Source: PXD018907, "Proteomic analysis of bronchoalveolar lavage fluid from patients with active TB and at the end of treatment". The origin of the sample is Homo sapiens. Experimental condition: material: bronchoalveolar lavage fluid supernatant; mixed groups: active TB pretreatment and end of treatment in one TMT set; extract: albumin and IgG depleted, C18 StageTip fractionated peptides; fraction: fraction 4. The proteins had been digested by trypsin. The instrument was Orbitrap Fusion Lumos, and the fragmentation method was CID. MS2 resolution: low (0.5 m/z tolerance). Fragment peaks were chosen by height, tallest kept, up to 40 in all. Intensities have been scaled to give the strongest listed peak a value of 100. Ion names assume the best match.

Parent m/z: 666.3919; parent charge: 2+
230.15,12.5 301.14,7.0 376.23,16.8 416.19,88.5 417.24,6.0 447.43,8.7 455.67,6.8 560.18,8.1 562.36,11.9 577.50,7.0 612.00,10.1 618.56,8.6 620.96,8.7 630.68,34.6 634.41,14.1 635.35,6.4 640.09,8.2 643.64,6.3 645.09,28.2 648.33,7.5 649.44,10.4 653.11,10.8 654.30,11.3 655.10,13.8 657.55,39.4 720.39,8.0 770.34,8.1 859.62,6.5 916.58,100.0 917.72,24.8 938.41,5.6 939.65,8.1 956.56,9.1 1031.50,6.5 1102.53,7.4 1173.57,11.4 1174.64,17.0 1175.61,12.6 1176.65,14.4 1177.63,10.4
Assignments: 376.23 y1+ +K(+229.16); 447.43 y2+ +A; 560.18 y3+ +L; 720.39 y4+ +C(+57.02); 916.58 y6+ +PV; 1031.50 y7+ +D; 301.14 b1+ +(+229.16)-A; 416.19 b2+ +D; 956.56 b7+; 938.41 b7-H2O+; 657.55 p-H2O++; 417.24 b2+ isotope; 917.72 y6+ isotope
Possible peptides:
#1 (+229.16)-ADPVC(+57.02)LAK(+229.16) | 99%
Mods: a TMT 6/10/11-plex tag on the N-terminus, carbamidomethylation on C5 and a TMT 6/10/11-plex tag on K8
Formula: C53[13C]8H104N12[15N]2O16S
Monoisotopic mass: 1330.7685 Da
Matched intensity: 51%
Bonds covered: 6 of 7
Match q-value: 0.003
Organism: Homo sapiens
Observed mass: 1330.769 Da